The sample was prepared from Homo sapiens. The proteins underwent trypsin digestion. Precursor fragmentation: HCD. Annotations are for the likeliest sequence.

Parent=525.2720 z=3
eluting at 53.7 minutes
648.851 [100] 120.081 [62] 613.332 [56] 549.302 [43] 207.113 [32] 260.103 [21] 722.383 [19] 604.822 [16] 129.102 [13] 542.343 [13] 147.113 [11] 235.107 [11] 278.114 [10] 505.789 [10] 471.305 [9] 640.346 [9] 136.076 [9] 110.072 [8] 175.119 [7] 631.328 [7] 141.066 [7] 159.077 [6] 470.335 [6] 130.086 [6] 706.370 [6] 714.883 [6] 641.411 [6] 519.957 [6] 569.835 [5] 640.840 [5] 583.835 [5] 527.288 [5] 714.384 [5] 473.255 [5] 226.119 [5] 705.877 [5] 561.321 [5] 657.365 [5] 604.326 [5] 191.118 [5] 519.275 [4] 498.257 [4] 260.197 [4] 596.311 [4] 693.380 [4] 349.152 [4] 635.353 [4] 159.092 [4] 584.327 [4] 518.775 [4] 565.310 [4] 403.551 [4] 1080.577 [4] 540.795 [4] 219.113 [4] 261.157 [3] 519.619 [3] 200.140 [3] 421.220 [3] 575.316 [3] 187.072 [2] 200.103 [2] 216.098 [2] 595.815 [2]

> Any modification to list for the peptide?
Yes. Mods: carbamylation on the N-terminus.

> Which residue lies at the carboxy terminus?
Arginine [R].

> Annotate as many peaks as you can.
175.119 (y1); 498.257 (y3); 505.789 (y8^2); 549.302 (y9^2); 613.332 (y10^2); 648.851 (y11^2); 722.383 (y12^2); 278.114 (b2); 349.152 (b3); 1080.577 (y9-NH3); 540.795 (y9-NH3^2); 604.326 (y10-H2O^2); 604.822 (y10-NH3^2); 260.103 (b2-H2O); 191.118 (int FA-CO); 200.103 (int AQ); 216.098 (int QS); 219.113 (int FA); 110.072 (imm(H)); 120.081 (imm(F)); 159.092 (imm(W))

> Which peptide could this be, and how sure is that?
[Carbamyl]-SFAQSSGLVRHWR (0.99)

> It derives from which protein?
Zinc finger protein with KRAB and SCAN domains 8 (ZKSCAN8, Q15776), residues 330 to 342.

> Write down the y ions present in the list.
y1, y3, y8, y9, y10, y11 and y12.